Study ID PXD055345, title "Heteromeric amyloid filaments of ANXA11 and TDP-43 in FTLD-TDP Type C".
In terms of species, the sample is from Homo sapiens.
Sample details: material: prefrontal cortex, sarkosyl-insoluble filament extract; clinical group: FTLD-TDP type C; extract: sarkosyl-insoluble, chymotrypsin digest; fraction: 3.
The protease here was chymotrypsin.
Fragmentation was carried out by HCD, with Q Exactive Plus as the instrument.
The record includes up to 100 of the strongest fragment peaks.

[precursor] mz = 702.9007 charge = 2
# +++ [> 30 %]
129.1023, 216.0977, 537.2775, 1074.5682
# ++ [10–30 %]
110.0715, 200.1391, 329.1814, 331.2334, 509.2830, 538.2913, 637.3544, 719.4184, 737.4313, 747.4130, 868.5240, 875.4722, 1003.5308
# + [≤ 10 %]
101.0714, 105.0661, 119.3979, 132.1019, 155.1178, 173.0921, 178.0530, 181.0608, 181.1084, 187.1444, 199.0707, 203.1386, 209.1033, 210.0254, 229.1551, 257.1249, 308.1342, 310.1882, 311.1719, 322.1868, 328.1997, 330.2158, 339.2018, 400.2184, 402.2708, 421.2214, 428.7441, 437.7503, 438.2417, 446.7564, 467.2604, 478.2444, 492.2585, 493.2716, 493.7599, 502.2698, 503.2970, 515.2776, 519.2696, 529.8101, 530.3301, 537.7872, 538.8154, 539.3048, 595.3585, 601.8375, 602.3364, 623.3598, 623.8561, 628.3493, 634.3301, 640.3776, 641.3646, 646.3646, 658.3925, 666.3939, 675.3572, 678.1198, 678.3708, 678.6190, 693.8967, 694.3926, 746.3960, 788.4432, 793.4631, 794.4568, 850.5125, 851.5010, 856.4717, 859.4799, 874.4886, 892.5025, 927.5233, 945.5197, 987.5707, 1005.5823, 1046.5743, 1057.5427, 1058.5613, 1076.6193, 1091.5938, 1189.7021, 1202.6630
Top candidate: SQLAHPIQQAKAL
Confidence: 0.99
Not ruled out: none in contention
Error: -1.2 ppm
Share of listed intensity explained: 64%
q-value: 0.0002
Protein match: Mitochondrial import inner membrane translocase subunit TIM44 (TIMM44, O43615)
Protein's organism: Homo sapiens
Observed mass: 1403.787 Da
Annotated peaks: {"101.07": "Q immonium", "110.07": "H immonium", "132.10": "y1+", "181.11": "internal AH-CO", "199.07": "b2-NH3+", "200.14": "internal AK", "203.14": "y2+", "209.10": "internal AH", "216.10": "b2+", "257.12": "internal QQ", "311.17": "b3-H2O+", "322.19": "internal LAH", "328.20": "internal QAK", "329.18": "b3+", "331.23": "y3+", "339.20": "internal PIQ", "400.22": "b4+", "402.27": "y4+", "438.24": "b8++", "467.26": "internal PIQQ", "493.76": "b9-NH3++", "502.27": "b9++", "503.30": "y9++", "509.28": "a5+", "519.27": "b5-H2O+", "530.33": "y5+", "537.28": "b5+", "537.79": "b10++", "538.82": "y10++", "595.36": "y11++", "601.84": "b11++", "602.34": "b11++ 13C", "628.35": "b12-H2O++", "634.33": "b6+", "637.35": "b12++", "641.36": "y6-NH3+", "658.39": "y6+", "666.39": "internal PIQQAK", "693.90": "precursor-H2O++", "694.39": "precursor-NH3++", "719.42": "a7+", "747.41": "b7+", "851.50": "y8-NH3+", "868.52": "y8+", "875.47": "b8+", "1003.53": "b9+", "1005.58": "y9+", "1046.57": "a10+", "1057.54": "b10-NH3+", "1074.57": "b10+", "1076.62": "y10+", "1189.70": "y11+", "1202.66": "b11+"}